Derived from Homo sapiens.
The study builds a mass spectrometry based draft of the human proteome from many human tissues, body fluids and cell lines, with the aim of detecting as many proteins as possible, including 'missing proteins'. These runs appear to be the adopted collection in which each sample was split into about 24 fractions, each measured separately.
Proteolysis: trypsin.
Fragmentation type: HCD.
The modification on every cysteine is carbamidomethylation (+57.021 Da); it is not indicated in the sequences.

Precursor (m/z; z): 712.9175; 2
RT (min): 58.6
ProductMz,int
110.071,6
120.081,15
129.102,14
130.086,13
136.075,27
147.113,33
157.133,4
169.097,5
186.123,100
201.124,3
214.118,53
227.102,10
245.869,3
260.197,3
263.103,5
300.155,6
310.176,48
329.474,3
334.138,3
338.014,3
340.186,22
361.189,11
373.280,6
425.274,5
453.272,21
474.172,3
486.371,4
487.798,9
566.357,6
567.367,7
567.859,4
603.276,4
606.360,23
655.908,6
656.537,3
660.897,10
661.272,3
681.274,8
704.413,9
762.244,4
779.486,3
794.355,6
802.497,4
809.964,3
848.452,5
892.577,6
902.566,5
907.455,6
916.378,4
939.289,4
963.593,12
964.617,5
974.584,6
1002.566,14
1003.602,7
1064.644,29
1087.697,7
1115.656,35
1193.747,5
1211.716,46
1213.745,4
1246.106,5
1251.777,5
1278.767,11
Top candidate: NVFTALRSLIYK
Assignment confidence: near certain
Not ruled out: none in contention
Modifications: none; Chemical formula: C67H109N17O17; Calculated monoisotopic mass: 1423.8187 Da; Error: +1.2 ppm; Intensity explained: 64%; Bond coverage: 7 of 11; Source protein: Dedicator of cytokinesis protein 9 (DOCK9, Q9BZ29); Residues: 1451-1462; Taxon: Homo sapiens
Peaks accounted for:
147.11,y1
310.18,y2
779.49,y6
963.59,y8
1064.64,y9
1211.72,y10
606.36,y10 2+
214.12,b2
361.19,b3
1002.57,b9
1115.66,b10
129.10,y1-H2O
130.09,y1-NH3
186.12,a2
704.41,prec-NH3 2+
201.12,internal-SL
120.08,imm(F)
136.08,imm(Y)